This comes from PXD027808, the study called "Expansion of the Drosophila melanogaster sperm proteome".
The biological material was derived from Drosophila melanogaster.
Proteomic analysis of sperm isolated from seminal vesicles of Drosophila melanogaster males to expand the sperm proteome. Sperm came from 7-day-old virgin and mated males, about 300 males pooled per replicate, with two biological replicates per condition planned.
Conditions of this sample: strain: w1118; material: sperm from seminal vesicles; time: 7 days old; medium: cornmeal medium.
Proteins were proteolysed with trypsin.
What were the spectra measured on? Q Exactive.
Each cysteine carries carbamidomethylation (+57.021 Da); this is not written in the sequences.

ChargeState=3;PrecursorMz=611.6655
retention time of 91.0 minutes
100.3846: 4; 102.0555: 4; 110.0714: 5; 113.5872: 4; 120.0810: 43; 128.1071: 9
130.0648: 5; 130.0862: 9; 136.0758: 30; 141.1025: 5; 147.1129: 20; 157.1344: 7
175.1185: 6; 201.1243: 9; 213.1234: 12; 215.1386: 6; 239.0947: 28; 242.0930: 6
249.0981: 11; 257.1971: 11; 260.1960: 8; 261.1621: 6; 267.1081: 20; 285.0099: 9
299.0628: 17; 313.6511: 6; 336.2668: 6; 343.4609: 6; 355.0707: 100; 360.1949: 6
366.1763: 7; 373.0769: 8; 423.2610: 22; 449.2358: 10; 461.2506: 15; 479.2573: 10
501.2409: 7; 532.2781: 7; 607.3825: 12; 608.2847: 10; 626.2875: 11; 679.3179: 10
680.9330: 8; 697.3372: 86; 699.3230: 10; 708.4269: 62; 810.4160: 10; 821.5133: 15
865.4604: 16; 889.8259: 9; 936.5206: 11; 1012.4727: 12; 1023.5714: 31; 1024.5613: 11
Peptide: EHVLM(ox)ALSDITAIYIK (confidence 99%)
Modifications: oxidation on M5
Calculated mass: 1831.9754 Da
Error: -0.4 ppm
Intensity explained: 55%
Backbone bonds with an ion: 12 of 15
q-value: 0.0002
Species: Drosophila melanogaster
Neutral mass: 1831.975 Da
Residues the ladder does not order: E1-H2, S8-D9, A12-I13
Matched peaks: y(1) at 147.1129 | y(2) at 260.1960 | y(3) at 423.2610 | y(5) at 607.3825 | y(6) at 708.4269 | y(7) at 821.5133 | y(9) at 1023.5714 | b(2) at 267.1081 | b(3) at 366.1763 | b(4) at 479.2573 | b(5) at 626.2875 | b(5)^2 at 313.6511 | b(6) at 697.3372 | b(7) at 810.4160 | b(9) at 1012.4727 | y(1)-NH3 at 130.0862 | b(2)-H2O at 249.0981 | b(4)-H2O at 461.2506 | b(5)-H2O at 608.2847 | b(6)-H2O at 679.3179 | a(1) at 102.0555 | internal-LS at 201.1243 | internal-IT at 215.1386 | internal-VLM(ox) at 360.1949 | internal-TAIY at 449.2358 | immonium H at 110.0714 | immonium Y at 136.0758